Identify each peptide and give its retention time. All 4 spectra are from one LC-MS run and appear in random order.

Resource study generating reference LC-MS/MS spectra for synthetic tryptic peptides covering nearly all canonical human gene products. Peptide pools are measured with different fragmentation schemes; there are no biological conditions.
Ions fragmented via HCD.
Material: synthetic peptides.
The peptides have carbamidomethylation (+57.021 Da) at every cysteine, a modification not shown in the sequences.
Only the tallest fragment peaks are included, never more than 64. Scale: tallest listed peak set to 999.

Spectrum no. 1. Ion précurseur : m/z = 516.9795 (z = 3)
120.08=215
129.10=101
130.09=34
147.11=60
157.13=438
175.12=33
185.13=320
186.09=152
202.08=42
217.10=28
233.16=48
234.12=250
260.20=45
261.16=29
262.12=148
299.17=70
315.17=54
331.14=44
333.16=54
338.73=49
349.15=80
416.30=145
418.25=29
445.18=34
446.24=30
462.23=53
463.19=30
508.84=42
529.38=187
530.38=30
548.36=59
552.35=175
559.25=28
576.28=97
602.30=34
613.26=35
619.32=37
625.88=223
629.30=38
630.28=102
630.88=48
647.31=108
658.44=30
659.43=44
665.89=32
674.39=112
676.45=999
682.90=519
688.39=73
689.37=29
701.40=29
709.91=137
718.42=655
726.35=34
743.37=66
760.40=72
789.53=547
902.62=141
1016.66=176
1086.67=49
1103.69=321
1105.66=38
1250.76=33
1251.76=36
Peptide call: IANFSNLIFLRIK
How sure: near certain
Close rivals: none
Assigned peaks: 120.08 = immonium F, 129.10 = y1-H2O, 130.09 = y1-NH3, 147.11 = y1, 157.13 = a2, 185.13 = b2, 186.09 = int(AN), 202.08 = int(SN), 233.16 = int(IF-CO), 234.12 = int(NF-CO), 260.20 = y2, 261.16 = int(IF), 262.12 = int(NF), 299.17 = b3, 315.17 = int(SNL), 331.14 = int(NFS-H2O), 333.16 = int(ANF), 338.73 = y5^2, 349.15 = int(NFS), 416.30 = y3, 418.25 = a4, 446.24 = b4, 462.23 = int(FSNL), 463.19 = int(NFSN), 508.84 = y8^2, 529.38 = y4, 552.35 = y9^2, 625.88 = y10^2, 629.30 = b6-H2O, 630.28 = b6-NH3, 647.31 = b6, 659.43 = y5-NH3, 674.39 = y11-NH3^2, 676.45 = y5, 682.90 = y11^2, 709.91 = y12-NH3^2, 718.42 = y12^2, 743.37 = b7-NH3, 760.40 = b7, 789.53 = y6, 902.62 = y7, 1016.66 = y8, 1086.67 = y9-NH3, 1103.69 = y9, 1250.76 = y10, 1251.76 = y10 isotope
RT (min): 52.3

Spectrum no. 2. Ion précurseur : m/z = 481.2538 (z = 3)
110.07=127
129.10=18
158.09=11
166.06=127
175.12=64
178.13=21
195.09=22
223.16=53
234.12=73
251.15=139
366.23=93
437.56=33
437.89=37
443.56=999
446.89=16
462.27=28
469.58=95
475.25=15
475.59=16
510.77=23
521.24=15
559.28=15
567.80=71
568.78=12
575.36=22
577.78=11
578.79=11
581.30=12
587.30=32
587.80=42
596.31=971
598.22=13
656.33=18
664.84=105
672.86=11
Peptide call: IHGNSSDRLSSIR
How sure: near certain
Close rivals: none
Assigned peaks: 110.07 = immonium H, 158.09 = y1-NH3, 175.12 = y1, 195.09 = int(HG), 223.16 = a2, 251.15 = b2, 366.23 = y6^2, 443.56 = y12^3, 462.27 = y4, 475.25 = precursor-H2O^3, 475.59 = precursor-H2O^3 isotope, 510.77 = y9^2, 559.28 = y10-NH3^2, 567.80 = y10^2, 568.78 = b11-H2O^2, 577.78 = b11^2, 587.30 = y11-H2O^2, 587.80 = y11-NH3^2, 596.31 = y11^2, 656.33 = y12-NH3^2, 664.84 = y12^2
RT (min): 17.2

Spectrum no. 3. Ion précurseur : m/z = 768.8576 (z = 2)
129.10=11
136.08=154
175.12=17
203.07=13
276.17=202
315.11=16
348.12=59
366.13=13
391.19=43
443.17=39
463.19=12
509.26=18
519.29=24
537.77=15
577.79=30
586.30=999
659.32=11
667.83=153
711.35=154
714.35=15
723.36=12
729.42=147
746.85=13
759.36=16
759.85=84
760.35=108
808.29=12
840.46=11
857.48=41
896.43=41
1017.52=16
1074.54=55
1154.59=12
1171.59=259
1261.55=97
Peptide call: DSYPGCQPLKDTR
How sure: near certain
Close rivals: none
Assigned peaks: 136.08 = immonium Y, 175.12 = y1, 203.07 = b2, 276.17 = y2, 315.11 = int(PGC), 348.12 = b3-H2O, 366.13 = b3, 391.19 = y3, 443.17 = int(PGCQ), 463.19 = b4, 509.26 = y8^2, 519.29 = y4, 537.77 = y9^2, 577.79 = y10-NH3^2, 586.30 = y10^2, 659.32 = y11-NH3^2, 667.83 = y11^2, 711.35 = y12^2, 729.42 = y6, 759.85 = precursor-H2O^2, 760.35 = precursor-NH3^2, 808.29 = b7, 840.46 = y7-NH3, 857.48 = y7, 1017.52 = y8, 1074.54 = y9, 1171.59 = y10, 1261.55 = b11
RT (min): 21.6

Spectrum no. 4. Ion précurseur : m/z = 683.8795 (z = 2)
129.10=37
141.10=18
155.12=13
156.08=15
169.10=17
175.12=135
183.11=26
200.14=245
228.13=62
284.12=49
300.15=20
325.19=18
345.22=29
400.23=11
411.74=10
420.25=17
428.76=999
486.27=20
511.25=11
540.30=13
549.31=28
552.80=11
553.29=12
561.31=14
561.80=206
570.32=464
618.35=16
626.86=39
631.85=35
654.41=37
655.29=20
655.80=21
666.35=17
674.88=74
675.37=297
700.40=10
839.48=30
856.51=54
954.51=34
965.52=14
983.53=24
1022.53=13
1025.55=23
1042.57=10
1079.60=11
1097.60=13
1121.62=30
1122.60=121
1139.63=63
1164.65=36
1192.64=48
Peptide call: NLPADGQGLRAVR
How sure: near certain
Close rivals: none
Assigned peaks: 141.10 = int(PA-CO), 169.10 = int(PA), 175.12 = y1, 200.14 = a2, 228.13 = b2, 284.12 = int(PAD), 325.19 = b3, 345.22 = y3, 420.25 = y8-NH3^2, 428.76 = y8^2, 486.27 = y9^2, 511.25 = b5, 561.31 = y11-H2O^2, 561.80 = y11-NH3^2, 570.32 = y11^2, 618.35 = y12-NH3^2, 626.86 = y12^2, 654.41 = y6-NH3, 674.88 = precursor-H2O^2, 675.37 = precursor-NH3^2, 839.48 = y8-NH3, 856.51 = y8, 954.51 = y9-NH3, 1022.53 = b10, 1025.55 = y10-NH3, 1042.57 = y10, 1121.62 = y11-H2O, 1122.60 = y11-NH3, 1139.63 = y11, 1164.65 = a12, 1192.64 = b12
RT (min): 24.7